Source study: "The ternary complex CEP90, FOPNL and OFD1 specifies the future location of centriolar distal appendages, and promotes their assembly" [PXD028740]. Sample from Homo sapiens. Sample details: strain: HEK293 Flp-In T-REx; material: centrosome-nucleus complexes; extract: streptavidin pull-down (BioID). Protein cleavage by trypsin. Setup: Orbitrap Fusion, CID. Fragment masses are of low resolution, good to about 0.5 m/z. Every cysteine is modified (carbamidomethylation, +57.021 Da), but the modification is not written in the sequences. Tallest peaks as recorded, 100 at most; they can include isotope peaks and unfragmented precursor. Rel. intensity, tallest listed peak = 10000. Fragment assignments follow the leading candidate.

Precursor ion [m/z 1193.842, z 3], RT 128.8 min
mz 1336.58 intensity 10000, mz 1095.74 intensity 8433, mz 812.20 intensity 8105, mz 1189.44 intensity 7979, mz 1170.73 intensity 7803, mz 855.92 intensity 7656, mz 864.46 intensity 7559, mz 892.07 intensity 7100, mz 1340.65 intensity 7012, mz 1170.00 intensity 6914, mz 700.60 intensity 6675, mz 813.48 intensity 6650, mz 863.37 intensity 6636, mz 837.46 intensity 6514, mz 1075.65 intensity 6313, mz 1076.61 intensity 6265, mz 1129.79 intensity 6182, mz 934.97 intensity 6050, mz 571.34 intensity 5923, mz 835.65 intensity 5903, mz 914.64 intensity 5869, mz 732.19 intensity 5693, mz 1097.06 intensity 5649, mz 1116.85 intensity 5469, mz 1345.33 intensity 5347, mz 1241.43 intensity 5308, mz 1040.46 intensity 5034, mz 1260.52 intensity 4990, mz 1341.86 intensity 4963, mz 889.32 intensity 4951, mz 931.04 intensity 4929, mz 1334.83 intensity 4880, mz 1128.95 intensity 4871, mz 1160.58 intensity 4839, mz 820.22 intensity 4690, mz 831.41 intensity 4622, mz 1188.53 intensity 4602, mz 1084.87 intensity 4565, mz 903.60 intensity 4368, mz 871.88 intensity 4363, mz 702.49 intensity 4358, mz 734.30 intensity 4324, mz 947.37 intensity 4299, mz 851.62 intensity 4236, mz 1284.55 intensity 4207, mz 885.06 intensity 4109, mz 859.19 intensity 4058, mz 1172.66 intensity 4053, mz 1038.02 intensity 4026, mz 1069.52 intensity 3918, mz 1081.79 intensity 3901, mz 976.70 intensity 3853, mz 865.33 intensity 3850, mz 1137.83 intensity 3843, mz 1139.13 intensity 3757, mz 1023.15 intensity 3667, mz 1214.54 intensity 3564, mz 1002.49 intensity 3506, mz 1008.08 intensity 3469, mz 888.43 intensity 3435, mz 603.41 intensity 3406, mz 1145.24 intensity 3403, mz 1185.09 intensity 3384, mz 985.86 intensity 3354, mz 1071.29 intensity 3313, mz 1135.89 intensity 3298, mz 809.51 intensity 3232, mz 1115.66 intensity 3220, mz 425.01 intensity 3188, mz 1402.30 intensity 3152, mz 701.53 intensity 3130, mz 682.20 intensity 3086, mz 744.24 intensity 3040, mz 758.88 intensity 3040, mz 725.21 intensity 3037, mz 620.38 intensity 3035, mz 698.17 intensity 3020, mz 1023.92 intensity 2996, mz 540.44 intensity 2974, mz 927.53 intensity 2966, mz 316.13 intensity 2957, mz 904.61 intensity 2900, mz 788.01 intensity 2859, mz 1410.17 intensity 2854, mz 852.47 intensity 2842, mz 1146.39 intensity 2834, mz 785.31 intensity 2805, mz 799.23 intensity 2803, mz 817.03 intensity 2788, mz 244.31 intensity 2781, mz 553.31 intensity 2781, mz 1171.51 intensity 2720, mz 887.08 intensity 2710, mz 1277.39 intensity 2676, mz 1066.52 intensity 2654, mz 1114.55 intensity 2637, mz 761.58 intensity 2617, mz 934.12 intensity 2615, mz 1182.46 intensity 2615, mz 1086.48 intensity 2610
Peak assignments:
863.37 y7
831.41 b8
1188.53 b11
702.49 b7
734.30 y6
620.38 y5
1277.39 y11
1114.55 b21-H2O^2
Leading candidate: TAESSLLEDEIAQGEELDSLDGGDEIENNENDE
Estimated probability: 90%
Theoretical neutral mass: 3578.5027 Da; Explained intensity: 8%; Precursor neutral mass: 3578.504 Da; Stretches of unproven order: T1-L7, D9-I11, A12-G22, G23-I26, N29-E33